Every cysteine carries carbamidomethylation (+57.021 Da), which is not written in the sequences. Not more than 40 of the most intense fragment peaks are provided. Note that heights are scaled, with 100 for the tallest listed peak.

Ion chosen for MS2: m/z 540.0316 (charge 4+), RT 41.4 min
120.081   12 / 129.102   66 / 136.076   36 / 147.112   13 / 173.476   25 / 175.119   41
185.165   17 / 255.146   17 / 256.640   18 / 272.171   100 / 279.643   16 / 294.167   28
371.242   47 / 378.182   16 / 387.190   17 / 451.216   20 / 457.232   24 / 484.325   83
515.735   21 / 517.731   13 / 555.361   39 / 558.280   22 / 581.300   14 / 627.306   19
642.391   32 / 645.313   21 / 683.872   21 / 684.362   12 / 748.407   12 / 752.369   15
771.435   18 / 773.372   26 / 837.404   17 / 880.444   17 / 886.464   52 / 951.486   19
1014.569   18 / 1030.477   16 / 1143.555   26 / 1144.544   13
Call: RHYTSQQELKDESALVPR (confidence 99%)
Mods: none
Calculated mass: 2156.0974 Da
Precursor error: -0.1 ppm
Intensity explained: 76%
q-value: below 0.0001
Organism: Mus musculus
Observed mass: 2156.097 Da
Order not shown by the fragments: R1-H2
Ions assigned: y2 = 272.171 | y4 = 484.325 | y8 = 886.464 | y3 = 371.242 | y1 = 175.119 | y5 = 555.361 | imm(Y) = 136.076 | y6 = 642.391 | b2 = 294.167 | b6 = 773.372 | b9 = 1143.555 | b3 = 457.232 | b4 = 558.280 | b5 = 645.313 | y12-H2O²⁺ = 683.872 | b8²⁺ = 515.735 | b7²⁺ = 451.216 | b5-H2O = 627.306 | y9 = 1014.569 | y7 = 771.435 | b14²⁺ = 837.404 | y2-NH3 = 255.146 | b6²⁺ = 387.190 | b4²⁺ = 279.643 | b6-H2O²⁺ = 378.182 | b8 = 1030.477 | y12-NH3²⁺ = 684.362

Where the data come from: The sample comes from Mus musculus. The sample: strain: CD-1 IGS. The digest was prepared with trypsin. Spectra from Orbitrap Fusion.